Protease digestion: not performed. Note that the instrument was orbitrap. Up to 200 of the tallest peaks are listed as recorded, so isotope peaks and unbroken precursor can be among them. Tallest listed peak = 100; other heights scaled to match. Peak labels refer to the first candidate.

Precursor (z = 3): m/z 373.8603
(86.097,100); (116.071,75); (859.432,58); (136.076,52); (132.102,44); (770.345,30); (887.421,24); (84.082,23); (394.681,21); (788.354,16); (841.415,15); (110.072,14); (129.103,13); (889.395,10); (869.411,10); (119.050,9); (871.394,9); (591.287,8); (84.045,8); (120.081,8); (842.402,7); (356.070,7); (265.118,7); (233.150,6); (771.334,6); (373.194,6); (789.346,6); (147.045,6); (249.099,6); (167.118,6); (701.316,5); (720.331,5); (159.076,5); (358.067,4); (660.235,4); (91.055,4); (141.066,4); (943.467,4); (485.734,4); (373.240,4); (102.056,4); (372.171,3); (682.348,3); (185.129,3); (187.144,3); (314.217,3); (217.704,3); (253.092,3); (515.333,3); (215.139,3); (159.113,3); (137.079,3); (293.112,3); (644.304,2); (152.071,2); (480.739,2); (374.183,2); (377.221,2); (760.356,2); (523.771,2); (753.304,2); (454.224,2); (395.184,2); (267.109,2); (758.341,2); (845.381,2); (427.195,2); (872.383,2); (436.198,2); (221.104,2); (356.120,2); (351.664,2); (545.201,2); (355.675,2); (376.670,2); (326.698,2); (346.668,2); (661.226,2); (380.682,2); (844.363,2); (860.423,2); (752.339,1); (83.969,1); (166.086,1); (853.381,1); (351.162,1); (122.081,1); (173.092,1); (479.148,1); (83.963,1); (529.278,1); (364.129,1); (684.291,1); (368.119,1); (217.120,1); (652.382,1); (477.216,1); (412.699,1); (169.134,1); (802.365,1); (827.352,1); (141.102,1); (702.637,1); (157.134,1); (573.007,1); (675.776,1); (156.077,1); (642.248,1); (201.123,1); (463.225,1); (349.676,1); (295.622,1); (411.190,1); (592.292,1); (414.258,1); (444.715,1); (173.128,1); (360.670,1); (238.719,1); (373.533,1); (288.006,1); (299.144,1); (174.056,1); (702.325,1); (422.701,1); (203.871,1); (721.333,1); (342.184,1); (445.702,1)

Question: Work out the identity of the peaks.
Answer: 132.10 = y1; 233.15 = y2; 591.29 = y6; 529.28 = b4; 644.30 = b5; 701.32 = b6; 351.16 = b6++; 788.35 = b7; 394.68 = b7++; 887.42 = b8; 215.14 = y2-H2O; 684.29 = b6-NH3; 770.35 = b7-H2O; 771.33 = b7-NH3; 869.41 = b8-H2O; 485.73 = b9-H2O++; 760.36 = a7; 859.43 = a8; 84.05 = Imm-E-H2O; 84.08 = Imm-K-NH3; 86.10 = Imm-L/I; 102.06 = Imm-E; 395.18 = b7++ iso1; 592.29 = y6 iso1; 702.33 = b6 iso1

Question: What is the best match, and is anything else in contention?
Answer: KERDDGSVTI
Confidence in the match: 0.99

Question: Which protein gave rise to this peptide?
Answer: Kelch repeat and BTB domain-containing protein 3 (KBTBD3, Q8NAB2), residues 86 to 95.